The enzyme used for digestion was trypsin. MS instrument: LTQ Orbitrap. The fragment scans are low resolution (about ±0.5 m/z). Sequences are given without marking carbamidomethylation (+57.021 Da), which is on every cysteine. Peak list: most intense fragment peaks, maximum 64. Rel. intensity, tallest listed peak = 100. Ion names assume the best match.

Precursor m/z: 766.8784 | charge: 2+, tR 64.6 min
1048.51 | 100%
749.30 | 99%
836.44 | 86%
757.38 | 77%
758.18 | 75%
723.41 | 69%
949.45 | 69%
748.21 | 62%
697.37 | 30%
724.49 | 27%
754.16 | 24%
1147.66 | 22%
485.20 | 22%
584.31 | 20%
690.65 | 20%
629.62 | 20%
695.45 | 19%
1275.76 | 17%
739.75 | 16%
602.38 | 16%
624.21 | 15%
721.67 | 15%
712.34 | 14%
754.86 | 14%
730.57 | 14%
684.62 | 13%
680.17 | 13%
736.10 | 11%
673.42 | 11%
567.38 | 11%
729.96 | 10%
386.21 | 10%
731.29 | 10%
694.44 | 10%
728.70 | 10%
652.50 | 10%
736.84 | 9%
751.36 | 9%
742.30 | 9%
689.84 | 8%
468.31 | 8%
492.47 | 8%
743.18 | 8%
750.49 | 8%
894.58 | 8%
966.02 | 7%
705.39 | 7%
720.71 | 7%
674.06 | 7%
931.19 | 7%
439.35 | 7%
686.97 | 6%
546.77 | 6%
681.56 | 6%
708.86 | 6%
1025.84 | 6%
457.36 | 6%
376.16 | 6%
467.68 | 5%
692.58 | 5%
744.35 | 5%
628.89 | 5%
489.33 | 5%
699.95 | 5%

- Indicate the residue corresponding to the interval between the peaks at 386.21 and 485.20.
  Subtraction gives 98.99, which matches the residue mass of valine (V) (99.07).

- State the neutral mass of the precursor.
  It is 1531.742 Da, since (m/z − 1.00728) × 2 gives that value.

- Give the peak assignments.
  y3 (439.35); y4 (602.38); y5 (749.30); y6 (836.44); y7 (949.45); y8 (1048.51); y9 (1147.66); y10 (1275.76); y11++ (686.97); b3 (386.21); b4 (485.20); b5 (584.31); b6 (697.37); y5-H2O (731.29); b4-NH3 (468.31); b5-NH3 (567.38); a4 (457.36); prec-H2O++ (757.38); y5 isotope (750.49)

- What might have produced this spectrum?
  CPQVVISFYEER[Label:13C(6)] (prob. 0.99)